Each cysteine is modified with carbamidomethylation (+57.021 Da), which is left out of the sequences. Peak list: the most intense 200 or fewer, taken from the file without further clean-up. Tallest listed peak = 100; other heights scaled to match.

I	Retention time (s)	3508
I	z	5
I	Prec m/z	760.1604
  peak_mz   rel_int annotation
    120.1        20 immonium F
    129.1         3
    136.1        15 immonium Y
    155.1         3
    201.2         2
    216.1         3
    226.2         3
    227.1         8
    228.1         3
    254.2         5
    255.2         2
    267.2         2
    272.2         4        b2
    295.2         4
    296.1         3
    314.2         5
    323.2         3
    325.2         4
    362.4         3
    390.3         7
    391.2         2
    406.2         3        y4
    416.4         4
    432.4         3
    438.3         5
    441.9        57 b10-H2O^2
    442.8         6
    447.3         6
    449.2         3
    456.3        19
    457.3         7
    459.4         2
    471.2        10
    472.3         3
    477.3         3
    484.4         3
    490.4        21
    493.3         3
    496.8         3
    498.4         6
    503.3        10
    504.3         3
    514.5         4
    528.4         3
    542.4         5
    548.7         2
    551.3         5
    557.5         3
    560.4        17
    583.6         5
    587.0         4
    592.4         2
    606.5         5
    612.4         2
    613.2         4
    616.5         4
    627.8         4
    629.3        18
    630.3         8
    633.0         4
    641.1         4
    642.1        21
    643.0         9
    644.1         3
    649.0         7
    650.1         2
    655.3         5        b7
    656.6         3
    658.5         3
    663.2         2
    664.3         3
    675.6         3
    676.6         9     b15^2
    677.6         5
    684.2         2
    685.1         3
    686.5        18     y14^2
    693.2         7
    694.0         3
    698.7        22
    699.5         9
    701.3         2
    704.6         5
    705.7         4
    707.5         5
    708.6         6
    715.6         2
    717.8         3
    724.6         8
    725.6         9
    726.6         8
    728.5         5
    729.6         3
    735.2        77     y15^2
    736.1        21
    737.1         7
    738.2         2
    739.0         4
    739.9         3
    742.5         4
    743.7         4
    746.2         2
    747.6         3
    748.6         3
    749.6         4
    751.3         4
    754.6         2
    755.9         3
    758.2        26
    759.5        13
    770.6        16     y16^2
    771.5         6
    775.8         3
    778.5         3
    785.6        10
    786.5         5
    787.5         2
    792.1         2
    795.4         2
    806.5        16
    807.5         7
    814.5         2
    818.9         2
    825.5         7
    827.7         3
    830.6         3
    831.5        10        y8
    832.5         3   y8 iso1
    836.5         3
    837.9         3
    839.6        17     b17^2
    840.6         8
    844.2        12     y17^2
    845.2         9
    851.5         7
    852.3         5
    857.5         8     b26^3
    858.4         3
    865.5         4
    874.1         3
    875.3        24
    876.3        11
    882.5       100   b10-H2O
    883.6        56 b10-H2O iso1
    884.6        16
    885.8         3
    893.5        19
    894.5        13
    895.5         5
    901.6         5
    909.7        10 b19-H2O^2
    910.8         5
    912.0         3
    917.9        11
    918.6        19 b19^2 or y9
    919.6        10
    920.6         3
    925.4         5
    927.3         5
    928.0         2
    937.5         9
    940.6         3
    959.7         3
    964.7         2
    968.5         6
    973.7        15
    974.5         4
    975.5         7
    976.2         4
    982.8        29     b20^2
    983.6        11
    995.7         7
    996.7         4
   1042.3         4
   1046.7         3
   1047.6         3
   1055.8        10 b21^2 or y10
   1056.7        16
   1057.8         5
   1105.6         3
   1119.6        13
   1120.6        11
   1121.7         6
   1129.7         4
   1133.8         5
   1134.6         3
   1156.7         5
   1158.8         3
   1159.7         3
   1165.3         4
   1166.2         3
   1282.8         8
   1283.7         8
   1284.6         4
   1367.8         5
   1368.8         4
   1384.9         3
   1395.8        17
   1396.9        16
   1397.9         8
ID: DRPAASGSSAGVSHAYYASQFFAPGSATHSPQLSGSSR - 99%
Mods: none
Chemical formula: C163H242N50O56
Calculated mass: 3795.7626 Da
Mass error: +0.8 ppm
Backbone bonds with an ion: 12 of 37
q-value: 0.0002
Taxon: Toxoplasma gondii

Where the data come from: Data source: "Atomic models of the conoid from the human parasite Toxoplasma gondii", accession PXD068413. Species sampled: Toxoplasma gondii. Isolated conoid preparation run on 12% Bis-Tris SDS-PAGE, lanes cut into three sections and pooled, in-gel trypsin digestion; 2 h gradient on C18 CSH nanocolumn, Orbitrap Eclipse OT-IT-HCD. Enzyme: trypsin. Recorded on Orbitrap Eclipse. Expect fragment mass errors of up to 0.5 m/z.